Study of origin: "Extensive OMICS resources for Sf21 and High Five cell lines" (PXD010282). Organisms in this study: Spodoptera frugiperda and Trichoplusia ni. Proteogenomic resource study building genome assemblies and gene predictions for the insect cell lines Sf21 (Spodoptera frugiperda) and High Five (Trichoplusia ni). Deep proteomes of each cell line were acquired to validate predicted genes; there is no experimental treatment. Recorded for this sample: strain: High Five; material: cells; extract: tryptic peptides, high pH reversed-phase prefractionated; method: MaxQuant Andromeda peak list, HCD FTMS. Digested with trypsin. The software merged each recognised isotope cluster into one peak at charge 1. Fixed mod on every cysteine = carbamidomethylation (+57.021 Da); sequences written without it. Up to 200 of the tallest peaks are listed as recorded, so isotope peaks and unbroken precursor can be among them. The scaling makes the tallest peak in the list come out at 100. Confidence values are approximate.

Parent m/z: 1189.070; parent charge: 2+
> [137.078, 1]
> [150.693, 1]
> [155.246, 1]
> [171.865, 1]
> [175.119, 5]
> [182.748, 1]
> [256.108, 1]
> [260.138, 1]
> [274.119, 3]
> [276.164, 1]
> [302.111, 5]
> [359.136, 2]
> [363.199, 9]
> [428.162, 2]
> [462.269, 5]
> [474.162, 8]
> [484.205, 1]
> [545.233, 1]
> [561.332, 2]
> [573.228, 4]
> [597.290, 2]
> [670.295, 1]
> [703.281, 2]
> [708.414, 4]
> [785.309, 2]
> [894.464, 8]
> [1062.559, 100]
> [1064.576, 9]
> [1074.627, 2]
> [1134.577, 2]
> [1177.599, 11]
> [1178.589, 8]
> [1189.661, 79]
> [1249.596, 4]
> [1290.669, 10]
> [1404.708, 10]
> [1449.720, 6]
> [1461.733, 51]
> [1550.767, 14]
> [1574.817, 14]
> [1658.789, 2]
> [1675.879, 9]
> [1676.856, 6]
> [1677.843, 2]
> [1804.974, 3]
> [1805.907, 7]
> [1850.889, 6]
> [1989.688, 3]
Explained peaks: y1 = 175.119, y2 = 276.164, y3 = 363.199, y4 = 462.269, y5 = 561.332, y6 = 708.414, y8 = 894.464, y10 = 1062.559, y11 = 1177.599, y12 = 1290.669, y13 = 1404.708, y14 = 1461.733, y15 = 1574.817, y16 = 1675.879, b2 = 302.111, b3 = 359.136, b4 = 474.162, b5 = 573.228, b7-H2O = 785.309, a2 = 274.119, a5 = 545.233
Best hit: N(deam)WGDVETLGNLDPAGEFVVSTR
Assignment confidence: 0.98
Not ruled out: none
PTMs: deamidation on N1 | Formula: C104H157N27O37 | Theoretical neutral mass: 2376.1234 Da | Backbone bonds with an ion: 18 of 21 | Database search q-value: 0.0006 | Neutral mass: 2376.125 Da | Order taken from the database: N1-W2, P13-A14, G15-E16